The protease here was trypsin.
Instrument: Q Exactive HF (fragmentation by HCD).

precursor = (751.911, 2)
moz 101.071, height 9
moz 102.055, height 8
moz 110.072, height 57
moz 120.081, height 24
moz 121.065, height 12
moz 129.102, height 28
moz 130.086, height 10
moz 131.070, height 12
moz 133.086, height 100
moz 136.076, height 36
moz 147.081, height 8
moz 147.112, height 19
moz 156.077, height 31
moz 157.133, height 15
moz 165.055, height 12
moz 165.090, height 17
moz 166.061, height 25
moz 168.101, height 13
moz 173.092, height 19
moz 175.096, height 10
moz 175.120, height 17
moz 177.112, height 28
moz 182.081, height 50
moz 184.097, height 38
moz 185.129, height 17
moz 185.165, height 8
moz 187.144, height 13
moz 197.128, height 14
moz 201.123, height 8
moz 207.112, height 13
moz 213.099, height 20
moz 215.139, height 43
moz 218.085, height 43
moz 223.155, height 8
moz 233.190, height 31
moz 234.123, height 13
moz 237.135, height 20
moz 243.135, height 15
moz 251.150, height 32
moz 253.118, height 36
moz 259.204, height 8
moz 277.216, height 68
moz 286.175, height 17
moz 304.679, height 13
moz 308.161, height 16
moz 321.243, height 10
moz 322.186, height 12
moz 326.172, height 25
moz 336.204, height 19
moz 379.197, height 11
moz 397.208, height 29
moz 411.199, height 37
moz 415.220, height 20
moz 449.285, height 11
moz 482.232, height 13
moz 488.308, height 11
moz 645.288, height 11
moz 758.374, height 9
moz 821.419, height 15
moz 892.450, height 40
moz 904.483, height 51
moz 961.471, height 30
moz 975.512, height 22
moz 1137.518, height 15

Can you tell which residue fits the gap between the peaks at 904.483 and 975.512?
That is a gap of 71.029, so it matches alanine (A) (residue mass 71.037).

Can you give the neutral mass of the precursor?
1501.807 Da. Working: subtract the proton mass 1.00728 from the m/z, then multiply by 2.

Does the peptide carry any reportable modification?
Yes, this peptide has succinylation on K11.

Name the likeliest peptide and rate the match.
1. EITALAPSTMK(succ)IK: secure

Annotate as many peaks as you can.
102.055: a(1)
129.102: y(1)-H2O
130.086: y(1)-NH3
147.112: y(1)
215.139: a(2)
243.135: b(2)
326.172: b(3)-H2O
397.208: b(4)-H2O
415.220: b(4)
488.308: y(3)
904.483: y(7)
975.512: y(8)

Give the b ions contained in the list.
b2 and b4.

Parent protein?
Actin, cytoplasmic 2 (Actg1, P63260), residues 316 to 328 (other genes whose proteins hold it: 5).

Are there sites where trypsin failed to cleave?
None present.